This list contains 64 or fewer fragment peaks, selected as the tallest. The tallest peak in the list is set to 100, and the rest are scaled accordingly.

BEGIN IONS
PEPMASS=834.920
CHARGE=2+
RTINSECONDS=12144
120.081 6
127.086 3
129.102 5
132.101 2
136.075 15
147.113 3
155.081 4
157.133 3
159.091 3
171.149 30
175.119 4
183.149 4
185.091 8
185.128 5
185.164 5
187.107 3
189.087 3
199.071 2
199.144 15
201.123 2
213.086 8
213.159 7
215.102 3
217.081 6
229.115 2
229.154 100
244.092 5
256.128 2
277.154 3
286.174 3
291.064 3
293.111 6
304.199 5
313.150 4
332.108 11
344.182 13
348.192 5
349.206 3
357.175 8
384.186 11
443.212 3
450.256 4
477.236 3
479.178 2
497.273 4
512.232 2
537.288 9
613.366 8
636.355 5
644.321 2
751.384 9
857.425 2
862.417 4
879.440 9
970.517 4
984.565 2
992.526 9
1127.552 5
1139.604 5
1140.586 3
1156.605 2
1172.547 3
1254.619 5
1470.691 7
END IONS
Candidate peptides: {"VVSEDFLQDVSTTTK": "secure, 99%"}
Chemical formula: C72H117N17O28
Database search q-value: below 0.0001
Protein match: Poly [ADP-ribose] polymerase (PARP1, A0A5F4W3U5)
Location: 452-466
Species: Callithrix jacchus
Measured neutral mass: 1667.825 Da
Ion assignments: 147.113 = y1+, 349.206 = y3+, 450.256 = y4+, 537.288 = y5+, 636.355 = y6+, 751.384 = y7+, 879.440 = y8+, 992.526 = y9+, 1254.619 = y11+, 1470.691 = y13+, 199.144 = b2+, 286.174 = b3+, 129.102 = y1-H2O+, 862.417 = y8-NH3+, 512.232 = b5-H2O+, 171.149 = a2+, 332.108 = int(SED), 357.175 = int(LQD), 479.178 = int(SEDF), 120.081 = imm(F)

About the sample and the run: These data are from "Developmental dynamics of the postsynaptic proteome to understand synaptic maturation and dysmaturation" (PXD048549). Organisms in this study: Callithrix jacchus and Mus musculus. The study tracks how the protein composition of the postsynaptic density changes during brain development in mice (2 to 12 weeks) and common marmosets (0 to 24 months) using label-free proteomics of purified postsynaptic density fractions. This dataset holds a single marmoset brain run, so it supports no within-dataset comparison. Sample conditions: health: normal; time: adult; extract: postsynaptic density fraction. Proteolytic enzyme: trypsin. Mass spectrometer: Q Exactive HF-X. Fragmentation method: HCD.